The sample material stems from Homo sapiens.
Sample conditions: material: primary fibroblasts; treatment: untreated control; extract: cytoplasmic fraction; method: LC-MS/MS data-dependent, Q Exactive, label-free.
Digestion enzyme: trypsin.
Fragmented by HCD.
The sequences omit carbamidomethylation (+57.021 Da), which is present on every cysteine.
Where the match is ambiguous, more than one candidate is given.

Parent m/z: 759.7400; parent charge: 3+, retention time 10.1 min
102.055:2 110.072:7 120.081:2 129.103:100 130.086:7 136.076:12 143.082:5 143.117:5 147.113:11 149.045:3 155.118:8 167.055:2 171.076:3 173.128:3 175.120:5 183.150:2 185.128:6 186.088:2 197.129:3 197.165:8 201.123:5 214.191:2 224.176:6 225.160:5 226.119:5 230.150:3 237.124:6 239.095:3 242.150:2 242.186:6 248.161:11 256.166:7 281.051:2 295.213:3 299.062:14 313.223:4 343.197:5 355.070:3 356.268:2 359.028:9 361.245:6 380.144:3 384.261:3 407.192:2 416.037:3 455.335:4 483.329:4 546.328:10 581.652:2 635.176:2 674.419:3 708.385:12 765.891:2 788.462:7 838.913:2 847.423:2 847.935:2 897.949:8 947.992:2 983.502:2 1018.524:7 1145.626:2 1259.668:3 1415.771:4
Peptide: KLAAVTYN[Deamidated]GVDNNKNKGQLTK, high, 90%
Elemental formula: C98H165N29O33 | Monoisotopic mass: 2276.2125 Da | Precursor error: -6.3 ppm | Backbone bonds with an ion: 14 of 20 | Protein's organism: Homo sapiens | Observed mass: 2276.198 Da | Order not fixed by the main ion series: K1-L2, G9-V10, D11-K14, G17-Q18
Labelled peaks:
- y1-18, 129.103
- y1-17, 130.086
- Imm-Y, 136.076
- y1, 147.113
- a2, 214.191
- b2-18, 224.176
- b2-17, 225.160
- y2-18, 230.150
- int. AAV, 242.150
- b2, 242.186
- y2, 248.161
- int. LAA, 256.166
- b3-18, 295.213
- b3, 313.223
- int. QLT, 343.197
- a4, 356.268
- y3, 361.245
- int. TYN[Deamidated], 380.144
- b4, 384.261
- a5, 455.335
- b5, 483.329
- y5, 546.328
- y6, 674.419
- y13^2+, 708.385
- y14^2+, 765.891
- y7, 788.462
- y15-17^2+, 838.913
- y15^2+, 847.423
- y16^2+, 897.949
- y19^2+, 1018.524
- y11, 1259.668
- y13, 1415.771